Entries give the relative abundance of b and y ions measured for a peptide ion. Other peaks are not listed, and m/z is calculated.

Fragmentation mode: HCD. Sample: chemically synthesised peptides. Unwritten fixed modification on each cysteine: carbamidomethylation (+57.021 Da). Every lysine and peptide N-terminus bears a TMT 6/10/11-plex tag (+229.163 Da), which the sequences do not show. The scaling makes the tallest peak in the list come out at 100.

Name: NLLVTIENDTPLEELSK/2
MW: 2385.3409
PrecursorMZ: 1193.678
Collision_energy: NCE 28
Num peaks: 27
344.213 15 b1
376.276 19 y1
457.297 33 b2
463.308 22 y2
570.381 72 b3
576.392 20 y3
669.450 100 b4
705.434 19 y4
770.497 39 b5
834.477 9 y5
883.581 36 b6
1012.624 32 b7
1044.614 40 y7
1126.667 9 b8
1145.661 58 y8
1241.694 50 b9
1260.688 14 y9
1342.742 25 b10
1374.731 23 y10
1503.774 31 y11
1552.878 2 b12
1616.858 12 y12
1681.921 2 b13
1717.906 24 y13
1810.964 3 b14
1816.974 9 y14
1930.058 4 y15

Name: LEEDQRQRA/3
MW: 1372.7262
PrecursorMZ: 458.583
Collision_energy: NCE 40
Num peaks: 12
246.156 6 y2
265.662 3 y4++
329.691 100 y5++
343.254 27 b1
374.215 16 y3
387.204 3 y6++
451.726 2 y7++
472.297 32 b2
500.767 3 b6++
516.247 3 y8++
601.339 18 b3
716.366 50 b4

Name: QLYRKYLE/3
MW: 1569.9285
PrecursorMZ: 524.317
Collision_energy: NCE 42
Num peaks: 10
148.060 17 y1
261.145 15 y2
358.229 100 b1
395.742 18 b4++
471.313 90 b2
550.819 7 y6++
607.361 25 y7++
634.376 51 b3
781.466 16 y4
790.477 17 b4

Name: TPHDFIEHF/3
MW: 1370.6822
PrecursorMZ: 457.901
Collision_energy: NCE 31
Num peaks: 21
166.086 15 y1
283.168 33 b3++
303.145 30 y2
331.218 49 b1
340.682 100 b4++
414.216 60 b5++
428.271 7 b2
432.188 12 y3
470.758 19 b6++
521.243 3 y8++
535.279 31 b7++
545.272 8 y4
565.330 7 b3
603.809 5 b8++
680.357 12 b4
692.340 11 y5
807.367 20 y6
827.425 9 b5
940.509 5 b6
944.426 3 y7
1069.552 14 b7

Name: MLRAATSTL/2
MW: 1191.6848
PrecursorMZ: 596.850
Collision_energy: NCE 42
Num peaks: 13
132.102 54 y1
233.150 89 y2
320.182 4 y3
351.220 17 b4++
361.211 100 b1
386.739 22 b5++
437.263 15 b6++
474.295 74 b2
480.779 26 b7++
531.302 37 b8++
630.396 9 b3
719.405 20 y7
832.489 28 y8

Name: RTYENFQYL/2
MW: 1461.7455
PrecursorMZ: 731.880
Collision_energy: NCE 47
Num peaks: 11
132.102 21 y1
295.165 12 y2
386.271 34 b1
390.216 84 b4++
447.238 100 b5++
487.319 10 b2
520.772 18 b6++
584.801 10 b7++
650.382 14 b3
779.425 54 b4
893.468 88 b5

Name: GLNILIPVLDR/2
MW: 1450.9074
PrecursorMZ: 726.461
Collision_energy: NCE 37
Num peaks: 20
175.119 97 y1
287.192 22 b1
290.146 5 y2
400.276 18 b2
403.230 5 y3
502.298 2 y4
514.319 42 b3
599.351 33 y5
627.403 58 b4
712.435 15 y6
740.487 100 b5
825.519 27 y7
853.571 80 b6
938.603 12 y8
950.624 1 b7
1049.692 6 b8
1052.646 20 y9
1162.776 1 b9
1165.730 7 y10
1277.803 14 b10

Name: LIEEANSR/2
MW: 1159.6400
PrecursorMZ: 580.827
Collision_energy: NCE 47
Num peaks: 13
175.119 77 y1
262.151 23 y2
343.254 100 b1
376.194 10 y3
447.231 60 y4
456.338 58 b2
576.274 36 y5
585.381 72 b3
705.316 16 y6
714.424 64 b4
785.461 13 b5
818.400 22 y7
899.504 5 b6

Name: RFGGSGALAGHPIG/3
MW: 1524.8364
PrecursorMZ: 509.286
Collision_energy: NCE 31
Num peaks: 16
189.123 8 y2
286.176 80 y3
396.222 1 b6++
423.235 1 y4
431.740 4 b7++
480.257 1 y5
488.282 13 b8++
523.801 17 b9++
551.294 2 y6
552.312 100 b10++
620.841 94 b11++
664.378 1 y7
862.473 2 b7
975.557 2 b8
1046.594 3 b9
1103.616 32 b10

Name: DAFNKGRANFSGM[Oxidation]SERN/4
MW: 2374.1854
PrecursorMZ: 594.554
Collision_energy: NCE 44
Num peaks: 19
133.061 22 y1
289.162 70 y2
345.197 100 b1
416.234 77 b2
416.580 19 b7+++
418.204 57 y3
440.259 3 b8+++
478.274 13 b9+++
505.237 62 y4
517.805 38 b5++
527.296 4 b10+++
546.316 38 b6++
556.307 11 b11+++
563.303 40 b3
575.314 27 b12+++
659.885 5 b8++
677.346 22 b4
862.468 10 b12++
906.952 6 y14++

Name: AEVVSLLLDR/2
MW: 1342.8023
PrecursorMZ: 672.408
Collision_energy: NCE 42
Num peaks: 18
175.119 100 y1
290.146 6 y2
301.207 17 b1
358.719 1 y6++
403.230 3 y3
430.250 30 b2
516.314 3 y4
529.318 20 b3
628.387 12 b4
629.398 5 y5
715.419 19 b5
716.430 10 y6
815.499 3 y7
828.503 8 b6
914.567 4 y8
941.587 3 b7
1043.609 3 y9
1169.698 3 b9

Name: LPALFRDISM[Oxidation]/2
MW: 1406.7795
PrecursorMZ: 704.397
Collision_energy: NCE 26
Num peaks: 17
166.053 4 y1
253.085 8 y2
343.254 100 b1
440.307 1 b2
464.303 3 b6++
481.196 1 y4
511.344 3 b3
521.816 15 b7++
533.273 5 y9++
578.358 4 b8++
621.874 10 b9++
624.428 5 b4
771.497 2 b5
784.366 3 y6
897.450 1 y7
968.487 1 y8
1065.540 65 y9

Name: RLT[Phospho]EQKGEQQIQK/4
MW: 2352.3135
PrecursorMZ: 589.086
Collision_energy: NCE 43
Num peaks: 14
193.639 29 b1++
250.181 3 b2++
376.276 95 y1
386.271 13 b1
432.248 3 b6+++
451.255 2 b7+++
494.269 9 b8+++
504.334 100 y2
536.955 7 b9+++
617.418 40 y3
745.477 8 y4
804.929 4 b9++
873.536 3 y5
1059.600 3 y7